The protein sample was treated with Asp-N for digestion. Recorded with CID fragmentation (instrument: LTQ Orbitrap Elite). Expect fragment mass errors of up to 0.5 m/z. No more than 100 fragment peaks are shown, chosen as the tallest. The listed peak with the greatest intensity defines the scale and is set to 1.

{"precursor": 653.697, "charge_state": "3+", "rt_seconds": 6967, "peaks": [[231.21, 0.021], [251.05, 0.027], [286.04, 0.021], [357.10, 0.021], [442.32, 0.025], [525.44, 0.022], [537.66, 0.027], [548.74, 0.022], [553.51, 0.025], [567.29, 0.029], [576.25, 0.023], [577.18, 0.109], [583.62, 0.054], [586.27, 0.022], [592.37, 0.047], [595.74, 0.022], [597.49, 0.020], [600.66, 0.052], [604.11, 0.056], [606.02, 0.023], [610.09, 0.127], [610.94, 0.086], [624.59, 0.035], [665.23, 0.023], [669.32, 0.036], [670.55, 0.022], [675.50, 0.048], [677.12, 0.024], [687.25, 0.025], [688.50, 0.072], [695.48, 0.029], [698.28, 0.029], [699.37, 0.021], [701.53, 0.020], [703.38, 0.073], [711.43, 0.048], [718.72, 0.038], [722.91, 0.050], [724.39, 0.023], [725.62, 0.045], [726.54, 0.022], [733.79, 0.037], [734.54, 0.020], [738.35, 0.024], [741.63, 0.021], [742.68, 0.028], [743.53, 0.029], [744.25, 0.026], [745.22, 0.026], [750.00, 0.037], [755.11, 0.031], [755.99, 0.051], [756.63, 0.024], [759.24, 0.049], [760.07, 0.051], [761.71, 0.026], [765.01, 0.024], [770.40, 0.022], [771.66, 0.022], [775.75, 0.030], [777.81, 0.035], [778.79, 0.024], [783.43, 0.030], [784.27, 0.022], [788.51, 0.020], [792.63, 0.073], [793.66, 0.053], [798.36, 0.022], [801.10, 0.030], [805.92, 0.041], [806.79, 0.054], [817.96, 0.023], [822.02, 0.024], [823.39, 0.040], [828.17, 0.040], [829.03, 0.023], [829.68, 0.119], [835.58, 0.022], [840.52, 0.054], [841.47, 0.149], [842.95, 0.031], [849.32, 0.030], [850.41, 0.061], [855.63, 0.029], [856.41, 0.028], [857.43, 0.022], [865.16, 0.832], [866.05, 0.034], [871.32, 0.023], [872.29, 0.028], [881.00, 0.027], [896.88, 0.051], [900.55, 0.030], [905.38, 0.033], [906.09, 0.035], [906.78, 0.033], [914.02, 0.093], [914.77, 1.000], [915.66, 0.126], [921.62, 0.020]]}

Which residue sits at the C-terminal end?
The residue is leucine or isoleucine (L/I).

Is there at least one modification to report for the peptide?
None.

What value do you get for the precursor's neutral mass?
Computed: 1958.069 Da. Method: (m/z − 1.00728) × 3.

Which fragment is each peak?
  231.21 y2
  841.47 y15 2+
  711.43 b5
  829.68 b14 2+
  865.16 b15 2+
  577.18 b15 3+
  914.77 b16 2+
  610.09 b16 3+

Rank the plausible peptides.
DYYIRPIKTVFGFGAVL
Probability correct: 0.99

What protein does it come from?
Uncharacterized protein C1711.08 (SPBC1711.08, Q9P782), residues 320 to 336.

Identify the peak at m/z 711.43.
You are looking at b5 at m/z 711.43, which corresponds to the first 5 residues (DYYIR), charge 1+.

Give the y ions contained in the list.
y2 and y15.

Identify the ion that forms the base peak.
m/z 914.77 is identified as b16 2+, representing the first 16 residues (DYYIRPIKTVFGFGAV), charge 2+.